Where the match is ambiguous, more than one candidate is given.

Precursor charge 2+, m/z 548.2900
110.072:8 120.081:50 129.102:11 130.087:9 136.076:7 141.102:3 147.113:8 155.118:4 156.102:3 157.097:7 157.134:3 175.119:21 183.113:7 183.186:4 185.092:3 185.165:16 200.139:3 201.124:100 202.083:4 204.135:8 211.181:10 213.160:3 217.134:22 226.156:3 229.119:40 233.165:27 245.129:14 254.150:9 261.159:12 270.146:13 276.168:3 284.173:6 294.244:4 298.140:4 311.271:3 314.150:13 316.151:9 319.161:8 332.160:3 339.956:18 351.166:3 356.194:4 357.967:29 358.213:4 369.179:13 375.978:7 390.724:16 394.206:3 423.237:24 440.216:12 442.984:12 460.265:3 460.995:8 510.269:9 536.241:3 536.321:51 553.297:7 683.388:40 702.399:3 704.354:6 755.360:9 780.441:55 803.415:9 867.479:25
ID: DLSPFLFTR
ID confidence: 90%
Matched intensity: 63%
Neutral mass: 1094.565 Da
Order taken from the database: D1-L2
Ions assigned:
immonium F 120.08
int. SP-28 157.10
y1 175.12
int. SP 185.09
a2 201.12
int. PF-28 217.13
b2 229.12
int. FL-28 233.17
int. PF 245.13
int. FL 261.16
y2 276.17
b3-18 298.14
int. SPF-18 314.15
b3 316.15
int. SPF 332.16
int. PFL 358.21
y6^2 390.72
y3 423.24
y4 536.32
y5 683.39
y6 780.44
y7 867.48

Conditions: Taxon: Homo sapiens. Fragmentation method: HCD.